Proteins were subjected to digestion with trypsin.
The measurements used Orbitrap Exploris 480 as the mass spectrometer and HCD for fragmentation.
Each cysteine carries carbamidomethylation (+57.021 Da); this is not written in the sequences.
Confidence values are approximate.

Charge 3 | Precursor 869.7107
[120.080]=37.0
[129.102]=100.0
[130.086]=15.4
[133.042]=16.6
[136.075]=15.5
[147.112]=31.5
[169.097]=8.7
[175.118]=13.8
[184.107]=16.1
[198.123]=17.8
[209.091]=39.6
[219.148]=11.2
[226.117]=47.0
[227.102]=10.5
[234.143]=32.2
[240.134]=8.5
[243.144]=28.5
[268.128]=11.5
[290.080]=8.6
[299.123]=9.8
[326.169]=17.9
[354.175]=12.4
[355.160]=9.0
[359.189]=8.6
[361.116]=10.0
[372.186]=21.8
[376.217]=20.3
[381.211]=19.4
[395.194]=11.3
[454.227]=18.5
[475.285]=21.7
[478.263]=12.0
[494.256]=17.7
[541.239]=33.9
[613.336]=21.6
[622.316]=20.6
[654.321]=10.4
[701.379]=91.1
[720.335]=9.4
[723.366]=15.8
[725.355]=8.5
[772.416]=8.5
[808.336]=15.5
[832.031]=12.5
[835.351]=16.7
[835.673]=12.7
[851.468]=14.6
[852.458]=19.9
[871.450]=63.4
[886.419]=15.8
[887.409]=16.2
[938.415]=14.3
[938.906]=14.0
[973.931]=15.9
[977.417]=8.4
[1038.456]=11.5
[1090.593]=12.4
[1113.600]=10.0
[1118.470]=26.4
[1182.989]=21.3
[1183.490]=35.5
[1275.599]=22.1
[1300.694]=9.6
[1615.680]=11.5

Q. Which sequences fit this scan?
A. NKECEAFICNCDRNAAICFSK
Estimated confidence: 99%

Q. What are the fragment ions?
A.
120.080  imm F
129.102  y1-H2O
130.086  y1-NH3
133.042  imm C(cam)
147.112  y1
226.117  b2-NH3
234.143  y2
243.144  b2
354.175  b3-H2O
355.160  b3-NH3
361.116  internal CEA
372.186  b3
381.211  y3
541.239  y4
654.321  y5
725.355  y6
808.336  y13^2
938.415  y15^2
973.931  y16^2
1038.456  y17^2
1118.470  y18^2
1182.989  y19^2
1183.490  y19^2 isotope
1615.680  y13

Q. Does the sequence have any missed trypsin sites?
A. Cleavage was missed after K2 and R13, for a total of 2.

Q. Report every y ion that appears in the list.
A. y1, y2, y3, y4, y5, y6, y13, y15, y16, y17, y18 and y19.